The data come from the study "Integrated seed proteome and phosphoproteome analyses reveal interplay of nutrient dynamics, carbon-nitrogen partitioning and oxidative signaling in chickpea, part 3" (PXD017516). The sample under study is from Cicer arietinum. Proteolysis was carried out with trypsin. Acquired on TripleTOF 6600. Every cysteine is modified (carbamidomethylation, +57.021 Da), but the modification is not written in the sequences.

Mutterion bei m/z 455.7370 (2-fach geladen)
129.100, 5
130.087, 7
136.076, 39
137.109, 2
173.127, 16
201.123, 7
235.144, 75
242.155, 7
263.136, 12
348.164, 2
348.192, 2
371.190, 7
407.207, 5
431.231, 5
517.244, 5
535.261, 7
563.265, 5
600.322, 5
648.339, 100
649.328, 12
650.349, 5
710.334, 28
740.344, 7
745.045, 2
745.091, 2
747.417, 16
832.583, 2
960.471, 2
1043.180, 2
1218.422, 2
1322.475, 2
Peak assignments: y1-NH3 at 130.087 | imm. Y at 136.076 | a2 at 235.144 | b2 at 263.136 | internal-LQE at 371.190 | y4-H2O at 517.244 | y4 at 535.261 | y5 at 648.339 | y6 at 747.417
Top candidate: YVLQEMK (fairly confident)
Modified residues: none | Molecular formula: C41H67N9O12S | Mass error: -3.9 ppm | Source protein: Pentatricopeptide repeat-containing protein At5g46580, chloroplastic (LOC101513100, A0A1S2YS10) | Organism: Cicer arietinum | Measured neutral mass: 909.459 Da | Residues whose order the peaks leave open: Q4-K7